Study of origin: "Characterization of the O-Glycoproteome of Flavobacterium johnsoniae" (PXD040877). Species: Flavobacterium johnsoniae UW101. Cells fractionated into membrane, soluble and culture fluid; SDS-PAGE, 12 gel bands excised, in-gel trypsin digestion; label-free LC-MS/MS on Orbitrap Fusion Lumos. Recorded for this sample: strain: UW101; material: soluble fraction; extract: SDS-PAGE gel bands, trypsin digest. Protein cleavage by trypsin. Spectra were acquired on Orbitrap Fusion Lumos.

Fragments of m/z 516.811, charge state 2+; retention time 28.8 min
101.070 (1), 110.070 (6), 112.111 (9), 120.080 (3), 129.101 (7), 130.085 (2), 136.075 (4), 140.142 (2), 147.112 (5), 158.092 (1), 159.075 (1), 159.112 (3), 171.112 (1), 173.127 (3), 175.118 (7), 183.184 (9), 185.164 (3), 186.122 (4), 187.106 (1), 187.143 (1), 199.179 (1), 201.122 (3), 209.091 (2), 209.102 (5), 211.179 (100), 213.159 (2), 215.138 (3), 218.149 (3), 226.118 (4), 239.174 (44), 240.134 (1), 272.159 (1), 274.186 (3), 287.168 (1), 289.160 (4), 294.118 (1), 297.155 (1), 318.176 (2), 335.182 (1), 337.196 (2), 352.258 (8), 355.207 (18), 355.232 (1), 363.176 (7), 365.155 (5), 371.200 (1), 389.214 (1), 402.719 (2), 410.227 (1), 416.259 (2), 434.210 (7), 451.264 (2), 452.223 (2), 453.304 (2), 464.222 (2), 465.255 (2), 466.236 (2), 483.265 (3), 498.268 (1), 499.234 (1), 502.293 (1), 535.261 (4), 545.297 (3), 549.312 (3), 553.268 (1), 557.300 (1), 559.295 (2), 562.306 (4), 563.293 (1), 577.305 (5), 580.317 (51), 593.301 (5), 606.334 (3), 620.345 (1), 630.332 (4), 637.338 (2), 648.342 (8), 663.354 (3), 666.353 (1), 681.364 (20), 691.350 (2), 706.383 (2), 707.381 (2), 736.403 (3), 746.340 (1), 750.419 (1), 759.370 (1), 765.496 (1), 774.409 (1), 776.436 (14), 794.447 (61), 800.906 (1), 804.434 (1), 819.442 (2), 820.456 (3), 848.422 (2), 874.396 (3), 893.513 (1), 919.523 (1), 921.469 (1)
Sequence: [Delta:H(2)C(2)]-IVLTPQHAK
Reliability: fairly high
Explained intensity: 73%
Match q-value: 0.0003
Protein: DUF3467 domain-containing protein (Fjoh_1945, A5FIJ5)
Species: Flavobacterium johnsoniae
Annotation:
147.112 → y_1 +K
218.149 → y_2 +A
355.207 → y_3 +H
483.265 → y_4 +Q
580.317 → y_5 +P
681.364 → y_6 +T
794.447 → y_7 +L
893.513 → y_8 +V
239.174 → b_2 +[Delta:H(2)C(2)]-IV
352.258 → b_3 +L
453.304 → b_4 +T
129.101 → y_1-H2O
130.085 → y_1-NH3
201.122 → y_2-NH3
337.196 → y_3-H2O
465.255 → y_4-H2O
466.236 → y_4-NH3
563.293 → y_5-NH3
663.354 → y_6-H2O
776.436 → y_7-H2O
389.214 → y_7-NH3 2+
112.111 → a_1
211.179 → a_2
185.164 → internal VL-CO
187.143 → internal LT-CO
209.102 → internal HA
213.159 → internal VL
215.138 → internal LT
226.118 → internal PQ
363.176 → internal PQH
434.210 → internal PQHA
464.222 → internal TPQH
101.070 → immonium Q
110.070 → immonium H